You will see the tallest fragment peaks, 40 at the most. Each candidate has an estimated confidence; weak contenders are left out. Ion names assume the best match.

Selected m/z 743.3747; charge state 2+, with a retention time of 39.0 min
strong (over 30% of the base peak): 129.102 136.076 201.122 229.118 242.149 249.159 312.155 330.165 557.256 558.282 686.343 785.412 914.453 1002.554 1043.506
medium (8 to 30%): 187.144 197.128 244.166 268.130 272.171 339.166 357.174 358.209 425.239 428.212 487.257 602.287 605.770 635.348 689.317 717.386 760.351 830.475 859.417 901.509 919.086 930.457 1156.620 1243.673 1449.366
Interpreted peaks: 129.102 [y1-H2O]; 201.122 [a2]; 229.118 [b2]; 244.166 [y2]; 312.155 [b3-H2O]; 330.165 [b3]; 339.166 [int(EVQ-H2O)]; 357.174 [int(EVQ)]; 358.209 [y3]; 425.239 [b4-H2O]; 428.212 [int(EVQA)]; 487.257 [y4]; 558.282 [y5]; 686.343 [y6]; 785.412 [y7]; 914.453 [y8]; 1043.506 [y9]
Peptide matches:
#1 DLTLEEVQAENPK | 99%
Mods: none; Elemental formula: C63H104N16O25; Mass error: -0.7 ppm; Matched intensity: 55%; Bonds covered: 10 of 12; Organism: Homo sapiens; Order not shown by the fragments: D1-L2, P12-K13

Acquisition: Sample from Homo sapiens. Frag. method: HCD.